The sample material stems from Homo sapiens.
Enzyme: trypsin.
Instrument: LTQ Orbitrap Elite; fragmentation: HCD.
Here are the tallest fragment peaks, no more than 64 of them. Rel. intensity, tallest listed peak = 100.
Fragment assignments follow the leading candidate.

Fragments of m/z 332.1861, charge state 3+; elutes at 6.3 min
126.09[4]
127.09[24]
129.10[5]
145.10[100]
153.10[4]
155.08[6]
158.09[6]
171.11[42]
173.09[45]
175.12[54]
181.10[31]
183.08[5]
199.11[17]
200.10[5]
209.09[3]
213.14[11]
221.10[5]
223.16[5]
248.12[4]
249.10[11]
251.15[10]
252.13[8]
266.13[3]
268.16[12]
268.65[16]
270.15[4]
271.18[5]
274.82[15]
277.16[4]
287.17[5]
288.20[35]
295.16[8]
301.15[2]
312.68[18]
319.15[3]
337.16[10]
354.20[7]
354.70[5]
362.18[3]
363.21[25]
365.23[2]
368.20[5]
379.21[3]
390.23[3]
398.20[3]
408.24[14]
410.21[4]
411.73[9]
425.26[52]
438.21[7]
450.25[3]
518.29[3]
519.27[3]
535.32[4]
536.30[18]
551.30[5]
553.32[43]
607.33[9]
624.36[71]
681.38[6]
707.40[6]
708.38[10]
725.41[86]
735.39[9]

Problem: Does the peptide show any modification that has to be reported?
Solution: No modification to report.

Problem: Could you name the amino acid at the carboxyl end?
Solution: Arginine (R)

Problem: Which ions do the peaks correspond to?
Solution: a2 = 145.10; b2-H2O = 155.08; y1-NH3 = 158.09; int(TP-CO) = 171.11; b2 = 173.09; y1 = 175.12; int(TP-H2O) = 181.10; int(TP) = 199.11; int(AQ) = 200.10; y3^2+ = 213.14; int(HL-CO) = 223.16; int(HL) = 251.15; b3-H2O = 252.13; int(QH) = 266.13; y4-NH3^2+ = 268.65; b3 = 270.15; y2-NH3 = 271.18; y7^3+ = 274.82; y4^2+ = 277.16; y2 = 288.20; int(TAQ) = 301.15; y5^2+ = 312.68; int(AQH) = 337.16; y6-H2O^2+ = 354.20; y6-NH3^2+ = 354.70; y6^2+ = 363.21; int(QHL) = 379.21; int(PTAQ) = 398.20; y3-NH3 = 408.24; y7^2+ = 411.73; y3 = 425.26; int(TAQH) = 438.21; int(AQHL) = 450.25; y4-NH3 = 536.30; y4 = 553.32; y5-NH3 = 607.33; y5 = 624.36; y6-H2O = 707.40; y6-NH3 = 708.38; y6 = 725.41

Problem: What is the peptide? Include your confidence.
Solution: {"ATPTAQHLR": "very strong, 99%"}